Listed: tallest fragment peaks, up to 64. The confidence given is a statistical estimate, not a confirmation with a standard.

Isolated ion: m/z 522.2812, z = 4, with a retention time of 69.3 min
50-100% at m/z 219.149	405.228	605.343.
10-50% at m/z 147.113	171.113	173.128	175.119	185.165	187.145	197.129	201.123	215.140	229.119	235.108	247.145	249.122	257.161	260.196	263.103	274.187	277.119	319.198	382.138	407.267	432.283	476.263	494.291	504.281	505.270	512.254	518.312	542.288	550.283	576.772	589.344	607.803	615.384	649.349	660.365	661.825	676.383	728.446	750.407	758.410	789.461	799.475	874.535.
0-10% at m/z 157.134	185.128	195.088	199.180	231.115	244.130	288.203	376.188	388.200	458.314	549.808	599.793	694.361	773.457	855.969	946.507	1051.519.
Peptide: VFQ(+0.98)ADIHKEIDLASLMVR
Confidence: 0.95
Also possible: none close
Chemical formula: C93H152N24O28S
Monoisotopic mass: 2085.0929 Da
Precursor error: +1.4 ppm
Bond coverage: 9 of 17
Precursor neutral mass: 2085.096 Da
Order not fixed by the main ion series: V1-F2, A4-D11
Peak annotations: 175.119: y1, 219.149: a2, 247.145: b2, 257.161: y2-NH3, 274.187: y2, 376.188: b3, 388.200: y3-NH3, 405.228: y3, 518.312: y4, 605.343: y5, 676.383: y6, 789.461: y7, 855.969: y15^2, 1051.519: b9-H2O

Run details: Taxonomy: Maribacter sp. MAR_2009_72. Sample conditions: strain: MAR_2009_72 (DSM 29384); material: cells; medium: HaHa_100V with 0.3 g/L casamino acids; treatment: galactose; dose: 2 g/L; time: harvest at OD600 0.25. Protease used: trypsin. Spectra were acquired by HCD fragmentation; the instrument was Q Exactive HF.